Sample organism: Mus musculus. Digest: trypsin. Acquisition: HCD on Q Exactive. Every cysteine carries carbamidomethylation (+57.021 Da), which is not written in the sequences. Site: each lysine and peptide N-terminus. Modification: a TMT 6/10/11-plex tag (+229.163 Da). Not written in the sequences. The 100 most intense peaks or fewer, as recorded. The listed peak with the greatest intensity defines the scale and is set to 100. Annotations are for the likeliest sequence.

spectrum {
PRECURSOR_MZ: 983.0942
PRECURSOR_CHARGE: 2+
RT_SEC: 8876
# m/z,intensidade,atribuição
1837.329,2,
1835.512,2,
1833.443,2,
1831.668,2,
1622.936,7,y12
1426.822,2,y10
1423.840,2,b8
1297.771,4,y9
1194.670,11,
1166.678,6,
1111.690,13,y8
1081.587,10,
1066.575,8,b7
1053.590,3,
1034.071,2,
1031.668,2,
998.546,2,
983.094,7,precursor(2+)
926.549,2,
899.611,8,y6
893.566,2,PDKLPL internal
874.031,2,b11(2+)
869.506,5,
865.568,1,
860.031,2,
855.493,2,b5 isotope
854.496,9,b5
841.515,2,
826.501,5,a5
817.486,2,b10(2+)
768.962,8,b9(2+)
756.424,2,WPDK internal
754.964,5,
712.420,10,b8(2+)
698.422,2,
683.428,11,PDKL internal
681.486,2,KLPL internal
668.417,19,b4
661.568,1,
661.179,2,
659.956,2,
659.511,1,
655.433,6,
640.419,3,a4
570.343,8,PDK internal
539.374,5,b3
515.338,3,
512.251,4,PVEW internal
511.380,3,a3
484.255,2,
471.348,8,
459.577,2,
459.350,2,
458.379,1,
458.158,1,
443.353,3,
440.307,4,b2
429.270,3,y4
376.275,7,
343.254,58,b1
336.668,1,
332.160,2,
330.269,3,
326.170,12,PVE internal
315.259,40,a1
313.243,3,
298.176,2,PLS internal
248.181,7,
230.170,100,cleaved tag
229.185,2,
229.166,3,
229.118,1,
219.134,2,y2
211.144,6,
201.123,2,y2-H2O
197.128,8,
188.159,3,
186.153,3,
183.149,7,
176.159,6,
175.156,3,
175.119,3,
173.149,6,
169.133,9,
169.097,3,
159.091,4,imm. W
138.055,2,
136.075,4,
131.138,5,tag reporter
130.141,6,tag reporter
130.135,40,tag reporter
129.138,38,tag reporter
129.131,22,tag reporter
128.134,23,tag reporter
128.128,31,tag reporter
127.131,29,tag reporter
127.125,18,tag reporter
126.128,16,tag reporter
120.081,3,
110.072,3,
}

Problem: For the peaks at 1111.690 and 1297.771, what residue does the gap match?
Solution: The gap is 186.081, which matches tryptophan (W), residue mass 186.079.

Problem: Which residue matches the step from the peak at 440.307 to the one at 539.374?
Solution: The spacing comes out at 99.067. That corresponds to valine (V), residue mass 99.068.

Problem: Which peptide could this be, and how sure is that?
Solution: LPVEWPDKLPLSL - 0.99

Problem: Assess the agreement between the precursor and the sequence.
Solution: The calculated m/z equals 983.0949; accordingly, the error equals -0.7 ppm.

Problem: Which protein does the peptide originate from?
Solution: Prostaglandin reductase 1 (Ptgr1, Q91YR9), residues 105 to 117.